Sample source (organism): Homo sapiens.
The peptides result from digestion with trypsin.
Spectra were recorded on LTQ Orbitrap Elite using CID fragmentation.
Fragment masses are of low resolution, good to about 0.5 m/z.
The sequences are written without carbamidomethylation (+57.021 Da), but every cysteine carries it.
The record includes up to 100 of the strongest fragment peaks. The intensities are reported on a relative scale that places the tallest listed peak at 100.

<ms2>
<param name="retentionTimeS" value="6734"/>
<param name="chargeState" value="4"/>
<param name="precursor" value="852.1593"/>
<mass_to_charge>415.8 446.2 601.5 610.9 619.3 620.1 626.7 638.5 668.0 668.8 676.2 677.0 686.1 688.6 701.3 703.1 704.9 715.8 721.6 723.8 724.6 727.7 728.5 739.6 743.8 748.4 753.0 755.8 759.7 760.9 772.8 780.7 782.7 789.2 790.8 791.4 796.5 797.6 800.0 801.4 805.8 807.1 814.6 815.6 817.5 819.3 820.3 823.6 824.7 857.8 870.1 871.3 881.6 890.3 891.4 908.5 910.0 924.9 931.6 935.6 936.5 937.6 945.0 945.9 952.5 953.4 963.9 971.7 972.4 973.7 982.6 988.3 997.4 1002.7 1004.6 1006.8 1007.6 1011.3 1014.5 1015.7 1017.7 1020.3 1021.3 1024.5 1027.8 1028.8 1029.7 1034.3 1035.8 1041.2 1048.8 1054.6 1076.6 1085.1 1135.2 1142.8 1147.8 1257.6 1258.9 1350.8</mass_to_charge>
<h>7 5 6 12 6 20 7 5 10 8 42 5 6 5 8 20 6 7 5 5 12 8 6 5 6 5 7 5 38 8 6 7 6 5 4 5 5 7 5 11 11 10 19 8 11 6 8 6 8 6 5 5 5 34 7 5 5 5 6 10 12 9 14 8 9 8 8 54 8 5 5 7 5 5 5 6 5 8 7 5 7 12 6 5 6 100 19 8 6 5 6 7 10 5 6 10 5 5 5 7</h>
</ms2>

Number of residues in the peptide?
The peptide is 29 residues long.

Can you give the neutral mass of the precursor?
The neutral mass is 3404.608 Da, from (m/z − 1.00728) × 4.

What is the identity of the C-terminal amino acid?
Arginine [R].

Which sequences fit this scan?
FPLYNLGFGNNLNYNFLENM(ox)ALENHGFAR
Conf.: confident, 99%
Other candidates: none

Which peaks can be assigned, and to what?
b12++ (676.2); y6 (701.3); y12++ (703.1); b6 (748.4); y13++ (759.7); b14++ (814.6); y15++ (890.3); b16++ (945.0); b8 (952.5); y16++ (971.7); y9 (1014.5); y17++ (1028.8); b12 (1350.8)

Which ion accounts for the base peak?
The ion at m/z 1028.8 is y17++, corresponding to the last 17 residues (NYNFLENMALENHGFAR), charge 2+.

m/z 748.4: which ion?
The peak at m/z 748.4 is b6: the first 6 residues (FPLYNL), charge 1+.

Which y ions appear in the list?
y6, y9, y12, y13, y15, y16 and y17.

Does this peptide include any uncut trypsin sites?
None were missed.